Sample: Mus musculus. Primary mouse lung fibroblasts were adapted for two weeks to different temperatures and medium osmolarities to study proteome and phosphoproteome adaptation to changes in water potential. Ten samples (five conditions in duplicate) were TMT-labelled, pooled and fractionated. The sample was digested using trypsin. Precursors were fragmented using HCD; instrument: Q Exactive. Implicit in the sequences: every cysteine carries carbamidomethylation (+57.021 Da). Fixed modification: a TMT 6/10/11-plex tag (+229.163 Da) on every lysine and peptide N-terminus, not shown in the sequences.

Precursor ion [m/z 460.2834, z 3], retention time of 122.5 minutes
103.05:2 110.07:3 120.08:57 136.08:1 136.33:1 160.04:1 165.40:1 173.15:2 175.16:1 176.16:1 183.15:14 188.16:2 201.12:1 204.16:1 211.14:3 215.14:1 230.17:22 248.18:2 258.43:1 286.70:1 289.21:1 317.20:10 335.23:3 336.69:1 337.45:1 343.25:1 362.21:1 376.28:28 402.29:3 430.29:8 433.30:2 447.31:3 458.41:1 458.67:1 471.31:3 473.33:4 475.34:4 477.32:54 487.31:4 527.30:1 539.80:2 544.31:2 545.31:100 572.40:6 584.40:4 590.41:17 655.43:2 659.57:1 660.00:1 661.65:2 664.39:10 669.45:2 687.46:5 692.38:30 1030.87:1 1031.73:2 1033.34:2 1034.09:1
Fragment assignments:
m/z 545.31: b3
m/z 120.08: Imm-F
m/z 477.32: y2
m/z 692.38: b4
m/z 376.28: y1
m/z 230.17: tag ion
m/z 590.41: y3
m/z 183.15: internal PL-28
m/z 664.39: a4
m/z 317.20: b1
m/z 430.29: b2
m/z 572.40: y3-18
m/z 687.46: y4
m/z 402.29: a2
m/z 211.14: internal PL
m/z 335.23: y4-18^2
m/z 669.45: y4-18
m/z 286.70: y3-18^2
m/z 289.21: a1
m/z 527.30: b3-18
m/z 215.14: internal LT
Shortlist: {"SIDFPLTK": "firm, 99%"}
PTMs: only the fixed ones
Chemical formula: C59[13C]8H109N11[15N]2O17
Precursor mass error: +0.7 ppm
Share of listed intensity explained: 85%
Backbone bonds with an ion: 7 of 7
Protein match: CAAX prenyl protease 1 homolog (Zmpste24, Q80W54)
Measured neutral mass: 1377.828 Da
Order not shown by the fragments: none